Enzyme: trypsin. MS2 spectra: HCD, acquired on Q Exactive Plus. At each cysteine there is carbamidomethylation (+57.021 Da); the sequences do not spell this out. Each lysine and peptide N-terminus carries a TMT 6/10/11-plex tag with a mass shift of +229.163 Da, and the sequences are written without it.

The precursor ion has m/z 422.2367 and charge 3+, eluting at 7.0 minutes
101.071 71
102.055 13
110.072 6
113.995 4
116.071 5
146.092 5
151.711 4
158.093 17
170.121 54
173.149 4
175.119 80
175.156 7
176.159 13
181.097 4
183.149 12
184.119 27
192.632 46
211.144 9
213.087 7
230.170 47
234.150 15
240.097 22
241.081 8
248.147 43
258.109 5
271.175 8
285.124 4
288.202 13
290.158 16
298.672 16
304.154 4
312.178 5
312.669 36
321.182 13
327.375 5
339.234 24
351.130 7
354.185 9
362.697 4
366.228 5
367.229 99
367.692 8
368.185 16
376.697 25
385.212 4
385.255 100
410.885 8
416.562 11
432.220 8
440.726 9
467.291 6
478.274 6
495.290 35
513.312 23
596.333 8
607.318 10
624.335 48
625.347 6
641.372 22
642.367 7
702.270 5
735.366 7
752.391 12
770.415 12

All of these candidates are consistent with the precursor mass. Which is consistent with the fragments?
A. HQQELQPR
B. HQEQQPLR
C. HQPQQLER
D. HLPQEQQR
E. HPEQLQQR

Which one? B, HQEQQPLR.

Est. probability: 99%
Identified fragments: 385.255 is y3+; 367.229 is b1+; 175.119 is y1+; 101.071 is immonium Q; 624.335 is b3+; 230.170 is cleaved tag; 248.147 is b2++; 312.669 is b3++; 495.290 is b2+; 184.119 is b1++; 376.697 is b4++; 339.234 is a1+; 513.312 is y4+; 240.097 is int. QE-H2O; 641.372 is y5+; 158.093 is y1-NH3+; 368.185 is b4-NH3++; 288.202 is y2+; 102.055 is immonium E; 183.149 is int. PL-CO; 752.391 is b4+; 770.415 is y6+; 416.562 is precursor-NH3+++; 440.726 is b5++; 211.144 is int. PL; 271.175 is y2-NH3+; 367.692 is b4-H2O++; 596.333 is a3+; 735.366 is b4-NH3+; 110.072 is immonium H; 467.291 is a2+; 258.109 is int. QE; 304.154 is b3-NH3++